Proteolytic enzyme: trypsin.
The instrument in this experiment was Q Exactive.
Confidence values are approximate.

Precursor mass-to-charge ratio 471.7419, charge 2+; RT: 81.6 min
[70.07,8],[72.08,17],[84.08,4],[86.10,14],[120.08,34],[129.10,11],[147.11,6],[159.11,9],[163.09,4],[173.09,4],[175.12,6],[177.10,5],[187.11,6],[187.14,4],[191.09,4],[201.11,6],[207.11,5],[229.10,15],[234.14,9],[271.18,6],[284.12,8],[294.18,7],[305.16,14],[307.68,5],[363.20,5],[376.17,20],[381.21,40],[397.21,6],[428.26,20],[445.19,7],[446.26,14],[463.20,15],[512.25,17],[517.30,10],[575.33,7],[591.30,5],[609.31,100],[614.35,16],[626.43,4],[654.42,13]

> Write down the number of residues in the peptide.
8 residues.

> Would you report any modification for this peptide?
No, none to report.

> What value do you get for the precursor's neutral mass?
The neutral mass is 941.469 Da, from (m/z − 1.00728) × 2.

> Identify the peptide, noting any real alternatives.
VSFPMFSK
Est. probability: 0.99
Other candidates: none close

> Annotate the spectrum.
70.07 immonium P, 72.08 immonium V, 120.08 immonium F, 129.10 y1-H2O, 147.11 y1, 159.11 a2, 187.11 b2, 201.11 internal PM-CO, 229.10 internal PM, 234.14 y2, 305.16 y5^2, 363.20 y3-H2O, 376.17 internal FPM, 381.21 y3, 463.20 internal SFPM, 512.25 y4, 591.30 y5-H2O, 609.31 y5